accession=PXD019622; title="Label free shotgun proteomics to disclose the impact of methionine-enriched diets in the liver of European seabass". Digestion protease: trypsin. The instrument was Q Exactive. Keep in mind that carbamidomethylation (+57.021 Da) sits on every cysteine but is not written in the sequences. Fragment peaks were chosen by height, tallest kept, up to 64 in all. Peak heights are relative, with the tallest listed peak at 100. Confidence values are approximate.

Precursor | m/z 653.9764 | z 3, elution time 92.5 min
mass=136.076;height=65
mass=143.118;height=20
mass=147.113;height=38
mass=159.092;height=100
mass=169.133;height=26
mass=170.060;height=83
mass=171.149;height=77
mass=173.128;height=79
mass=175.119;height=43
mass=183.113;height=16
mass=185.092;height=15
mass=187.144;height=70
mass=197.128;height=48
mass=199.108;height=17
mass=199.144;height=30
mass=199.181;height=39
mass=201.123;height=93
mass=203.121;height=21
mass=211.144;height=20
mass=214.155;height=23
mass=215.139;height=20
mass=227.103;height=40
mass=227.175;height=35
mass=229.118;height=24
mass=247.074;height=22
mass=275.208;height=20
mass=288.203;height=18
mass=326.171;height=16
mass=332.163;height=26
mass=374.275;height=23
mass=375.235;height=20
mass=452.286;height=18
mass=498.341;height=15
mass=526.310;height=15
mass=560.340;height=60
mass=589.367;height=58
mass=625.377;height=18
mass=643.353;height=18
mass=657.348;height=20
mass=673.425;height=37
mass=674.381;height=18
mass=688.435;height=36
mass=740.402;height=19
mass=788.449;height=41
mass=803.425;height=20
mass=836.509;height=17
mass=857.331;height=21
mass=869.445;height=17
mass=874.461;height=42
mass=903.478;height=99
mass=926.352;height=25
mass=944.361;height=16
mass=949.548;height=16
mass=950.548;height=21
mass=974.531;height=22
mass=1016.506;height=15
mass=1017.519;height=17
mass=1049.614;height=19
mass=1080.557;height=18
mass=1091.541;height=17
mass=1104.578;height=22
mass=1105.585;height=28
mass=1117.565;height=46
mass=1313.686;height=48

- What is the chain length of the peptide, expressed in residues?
  Number of residues: 17.

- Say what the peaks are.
  147.113 -> y1 +K; 275.208 -> y2 +K; 374.275 -> y3 +V; 560.340 -> y5 +GE; 673.425 -> y6 +L; 788.449 -> y7 +D; 903.478 -> y8 +D; 857.331 -> b7; 944.361 -> b8 +S; 926.352 -> b8-H2O; 326.171 -> PEV internal; 159.092 -> W immonium

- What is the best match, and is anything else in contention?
  WPEVDDDSIDDLGEVKK
Certainty: very high, 99%

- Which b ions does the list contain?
  b7 and b8.

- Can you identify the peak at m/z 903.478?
  m/z 903.478 is identified as y8, representing the last 8 residues (DDLGEVKK), charge 1+.

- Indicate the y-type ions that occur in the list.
  y1, y2, y3, y5, y6, y7 and y8.